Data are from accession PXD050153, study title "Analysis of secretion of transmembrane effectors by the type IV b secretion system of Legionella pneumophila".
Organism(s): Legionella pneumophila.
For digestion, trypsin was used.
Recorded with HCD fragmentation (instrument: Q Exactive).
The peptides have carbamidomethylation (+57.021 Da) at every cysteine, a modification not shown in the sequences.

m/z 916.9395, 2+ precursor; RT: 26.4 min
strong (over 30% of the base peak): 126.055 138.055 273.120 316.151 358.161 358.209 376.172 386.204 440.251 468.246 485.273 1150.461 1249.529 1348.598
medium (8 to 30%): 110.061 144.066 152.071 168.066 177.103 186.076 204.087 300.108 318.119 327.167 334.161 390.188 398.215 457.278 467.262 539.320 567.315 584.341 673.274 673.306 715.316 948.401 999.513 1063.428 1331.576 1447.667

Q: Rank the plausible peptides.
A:
  TGNLVVVSDFQCDNHK [99%]

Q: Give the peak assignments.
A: y3 = 398.22 | y5 = 673.27 | y7 = 948.40 | y8 = 1063.43 | y9 = 1150.46 | y10 = 1249.53 | y11 = 1348.60 | y12 = 1447.67 | b3 = 273.12 | b4 = 386.20 | b5 = 485.27 | b6 = 584.34 | y11-NH3 = 1331.58 | b5-H2O = 467.26 | b5-NH3 = 468.25 | b6-NH3 = 567.32 | a4 = 358.21 | a5 = 457.28

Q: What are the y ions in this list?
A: y3, y5, y7, y8, y9, y10, y11 and y12.